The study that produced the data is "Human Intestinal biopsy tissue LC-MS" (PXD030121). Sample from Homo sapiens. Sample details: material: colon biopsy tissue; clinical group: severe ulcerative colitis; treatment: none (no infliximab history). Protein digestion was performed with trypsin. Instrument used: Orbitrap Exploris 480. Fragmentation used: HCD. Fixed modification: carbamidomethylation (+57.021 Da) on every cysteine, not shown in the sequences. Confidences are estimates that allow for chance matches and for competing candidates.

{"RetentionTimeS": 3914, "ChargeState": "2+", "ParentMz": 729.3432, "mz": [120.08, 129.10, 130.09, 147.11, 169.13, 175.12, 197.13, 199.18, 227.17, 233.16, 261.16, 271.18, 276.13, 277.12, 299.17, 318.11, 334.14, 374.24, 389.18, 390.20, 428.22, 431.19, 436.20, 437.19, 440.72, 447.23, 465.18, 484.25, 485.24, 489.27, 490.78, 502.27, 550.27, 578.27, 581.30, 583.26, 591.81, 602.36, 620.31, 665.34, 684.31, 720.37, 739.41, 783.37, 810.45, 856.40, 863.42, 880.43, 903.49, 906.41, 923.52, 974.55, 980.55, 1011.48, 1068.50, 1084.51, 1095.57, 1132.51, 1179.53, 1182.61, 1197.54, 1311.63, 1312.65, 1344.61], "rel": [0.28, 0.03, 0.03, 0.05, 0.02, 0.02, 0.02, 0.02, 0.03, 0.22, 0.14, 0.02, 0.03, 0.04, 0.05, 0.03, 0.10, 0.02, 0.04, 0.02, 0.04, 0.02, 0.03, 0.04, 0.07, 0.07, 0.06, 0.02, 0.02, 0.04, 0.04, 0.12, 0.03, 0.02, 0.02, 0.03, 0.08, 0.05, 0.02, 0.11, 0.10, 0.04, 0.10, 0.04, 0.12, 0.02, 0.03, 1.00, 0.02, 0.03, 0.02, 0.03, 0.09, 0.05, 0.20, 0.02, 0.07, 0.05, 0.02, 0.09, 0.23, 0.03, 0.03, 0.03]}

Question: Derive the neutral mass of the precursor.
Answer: The m/z less the proton mass (1.00728), all multiplied by 2, is 1456.672 Da.

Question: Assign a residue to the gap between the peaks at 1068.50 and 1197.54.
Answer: The two peaks differ by 129.04; this matches glutamate (E), residue mass 129.04.

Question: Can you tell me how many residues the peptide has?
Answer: Length: 12 residues.

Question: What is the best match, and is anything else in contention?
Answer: IFEGMPVTFTCR
Certainty: probable, 90%

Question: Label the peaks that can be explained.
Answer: 880.43 (y7), 120.08 (imm. F), 1197.54 (y10), 233.16 (a2), 1068.50 (y9), 261.16 (b2), 334.14 (internal FEG), 684.31 (y5), 440.72 (y7^2+), 447.23 (b4), 465.18 (internal FEGM), 1011.48 (y8), 783.37 (y6), 277.12 (internal FE), 583.26 (y4), 1344.61 (y11), 436.20 (y3), 550.27 (a5), 863.42 (y7-NH3), 169.13 (internal PV-CO), 390.20 (b3), 197.13 (internal PV), 578.27 (b5), 175.12 (y1), 1179.53 (y10-H2O)